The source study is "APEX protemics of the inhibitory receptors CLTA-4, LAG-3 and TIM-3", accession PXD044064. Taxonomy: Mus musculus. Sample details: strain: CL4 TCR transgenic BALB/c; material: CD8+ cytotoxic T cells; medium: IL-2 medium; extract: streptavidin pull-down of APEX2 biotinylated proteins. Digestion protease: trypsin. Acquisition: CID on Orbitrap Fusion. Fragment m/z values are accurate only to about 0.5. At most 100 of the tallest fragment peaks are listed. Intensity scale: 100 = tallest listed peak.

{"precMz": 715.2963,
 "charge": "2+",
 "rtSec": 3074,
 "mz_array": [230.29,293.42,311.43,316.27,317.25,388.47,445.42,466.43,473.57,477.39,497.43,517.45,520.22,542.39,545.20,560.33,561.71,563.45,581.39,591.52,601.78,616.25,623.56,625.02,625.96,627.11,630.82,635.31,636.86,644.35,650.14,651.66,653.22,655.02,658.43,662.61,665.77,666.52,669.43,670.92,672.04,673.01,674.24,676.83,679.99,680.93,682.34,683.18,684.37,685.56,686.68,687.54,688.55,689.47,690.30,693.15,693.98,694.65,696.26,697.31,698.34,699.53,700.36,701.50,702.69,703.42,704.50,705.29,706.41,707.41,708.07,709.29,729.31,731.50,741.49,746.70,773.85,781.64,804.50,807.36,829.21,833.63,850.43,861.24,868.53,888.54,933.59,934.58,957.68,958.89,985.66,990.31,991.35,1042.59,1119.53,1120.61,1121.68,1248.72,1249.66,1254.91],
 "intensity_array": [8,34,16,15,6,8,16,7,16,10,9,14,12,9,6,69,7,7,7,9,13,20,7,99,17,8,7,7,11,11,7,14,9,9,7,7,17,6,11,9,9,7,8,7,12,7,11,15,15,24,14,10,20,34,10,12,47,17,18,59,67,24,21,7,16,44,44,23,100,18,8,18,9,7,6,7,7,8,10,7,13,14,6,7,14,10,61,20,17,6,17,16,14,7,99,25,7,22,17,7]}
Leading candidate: [TMT6plex]-SAEGDDEGEEY (confidence 0.99)
Modified residues: a TMT 6/10/11-plex tag on the N-terminus
Elemental formula: C55[13C]4H85N12[15N]O28
Matched intensity: 26%
Protein's organism: Mus musculus
Measured neutral mass: 1428.578 Da
Residues the ladder does not order: S1-A2, G4-D5, G8-E9
Annotated peaks: 311.43 -> y2, 497.43 -> y4, 741.49 -> y6, 1042.59 -> y9, 388.47 -> b2, 517.45 -> b3, 689.47 -> b5, 804.50 -> b6, 933.59 -> b7, 1119.53 -> b9, 1248.72 -> b10, 706.41 -> p-H2O++, 690.30 -> b5 isotope, 934.58 -> b7 isotope, 1120.61 -> b9 isotope, 1249.66 -> b10 isotope